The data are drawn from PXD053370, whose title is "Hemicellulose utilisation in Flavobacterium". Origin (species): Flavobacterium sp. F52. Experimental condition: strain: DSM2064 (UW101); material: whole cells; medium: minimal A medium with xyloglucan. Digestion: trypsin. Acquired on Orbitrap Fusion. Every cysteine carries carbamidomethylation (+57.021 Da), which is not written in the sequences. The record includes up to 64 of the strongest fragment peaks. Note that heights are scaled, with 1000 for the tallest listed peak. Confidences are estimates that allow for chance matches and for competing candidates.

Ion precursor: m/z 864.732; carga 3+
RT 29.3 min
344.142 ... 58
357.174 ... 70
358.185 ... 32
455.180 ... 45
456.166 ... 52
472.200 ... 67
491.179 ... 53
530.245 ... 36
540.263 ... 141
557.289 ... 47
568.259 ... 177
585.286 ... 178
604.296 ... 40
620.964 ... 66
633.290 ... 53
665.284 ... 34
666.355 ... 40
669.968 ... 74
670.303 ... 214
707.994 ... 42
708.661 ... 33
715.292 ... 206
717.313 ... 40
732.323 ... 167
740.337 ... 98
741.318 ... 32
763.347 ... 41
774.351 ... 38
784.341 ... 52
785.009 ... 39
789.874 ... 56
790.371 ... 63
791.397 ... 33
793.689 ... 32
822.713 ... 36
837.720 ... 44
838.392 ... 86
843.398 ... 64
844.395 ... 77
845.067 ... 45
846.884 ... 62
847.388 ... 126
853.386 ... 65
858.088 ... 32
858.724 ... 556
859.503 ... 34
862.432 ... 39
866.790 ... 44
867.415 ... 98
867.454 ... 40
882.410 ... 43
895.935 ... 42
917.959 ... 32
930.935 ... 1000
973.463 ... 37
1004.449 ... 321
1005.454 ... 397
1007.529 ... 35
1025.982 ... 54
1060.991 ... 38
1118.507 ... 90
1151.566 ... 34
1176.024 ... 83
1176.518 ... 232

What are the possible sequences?
QLDDIM(+15.99)PANVNTEMSNHYNITR
Assignment confidence: secure, 99%

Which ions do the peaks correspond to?
internal-LDD (344.142), b3 (357.174), b4-NH3 (455.180), b4 (472.200), internal-DDIM(+15.99) (491.179), a5 (557.289), y9^2 (568.259), b5 (585.286), y5 (666.355), b6-NH3 (715.292), b6 (732.323), y12^2 (740.337), y13^2 (789.874), y13^2 13C (790.371), parent-CH4SO^3 (843.398), y14^2 (846.884), y14^2 13C (847.388), parent-H2O^3 (858.724), y15^2 (882.410), y16^2 (930.935), y17^2 (1004.449), y18^2 (1060.991), y19^2 (1118.507), y20^2 (1176.024)

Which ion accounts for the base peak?
m/z: 930.935 | Ion: y16^2 | Description: the last 16 residues (PANVNTEMSNHYNITR), charge 2+

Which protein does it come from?
Alanine dehydrogenase (SAMN02927916_3103, A0ABY0LWC5, Flavobacterium anhuiense), residues 206 to 227; the same sequence is also encoded elsewhere (other genes: 2).

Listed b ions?
b3, b4, b5 and b6.

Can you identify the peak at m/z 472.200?
m/z 472.200 corresponds to b4, i.e. the first 4 residues (QLDD), charge 1+.